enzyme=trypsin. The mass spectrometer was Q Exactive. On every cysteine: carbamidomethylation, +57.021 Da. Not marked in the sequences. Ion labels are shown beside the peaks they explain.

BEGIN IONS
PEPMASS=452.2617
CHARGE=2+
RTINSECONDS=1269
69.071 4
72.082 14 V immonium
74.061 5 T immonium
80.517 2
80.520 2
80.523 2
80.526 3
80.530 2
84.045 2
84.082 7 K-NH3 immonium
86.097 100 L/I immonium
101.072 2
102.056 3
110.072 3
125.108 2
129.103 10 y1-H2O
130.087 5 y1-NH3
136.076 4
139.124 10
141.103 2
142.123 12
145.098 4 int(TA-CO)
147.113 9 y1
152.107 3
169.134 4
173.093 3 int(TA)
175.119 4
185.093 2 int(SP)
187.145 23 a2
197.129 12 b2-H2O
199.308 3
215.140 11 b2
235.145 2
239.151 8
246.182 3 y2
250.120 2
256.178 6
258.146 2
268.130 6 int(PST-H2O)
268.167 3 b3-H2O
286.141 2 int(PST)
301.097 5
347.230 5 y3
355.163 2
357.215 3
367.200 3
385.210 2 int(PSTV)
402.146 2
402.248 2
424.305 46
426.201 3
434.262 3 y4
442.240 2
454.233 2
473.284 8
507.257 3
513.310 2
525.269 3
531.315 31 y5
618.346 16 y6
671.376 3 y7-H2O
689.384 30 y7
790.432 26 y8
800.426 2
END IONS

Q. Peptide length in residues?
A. A total of 9 residues.

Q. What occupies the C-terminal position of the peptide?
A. Lysine [K].

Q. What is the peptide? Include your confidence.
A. ITASPSTVK
Est. probability: 99%

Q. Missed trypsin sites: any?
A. Missed sites: 0.

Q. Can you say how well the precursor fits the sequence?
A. Against the calculated m/z of 452.2609, the error is +1.7 ppm.

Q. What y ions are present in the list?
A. y1, y2, y3, y4, y5, y6, y7 and y8.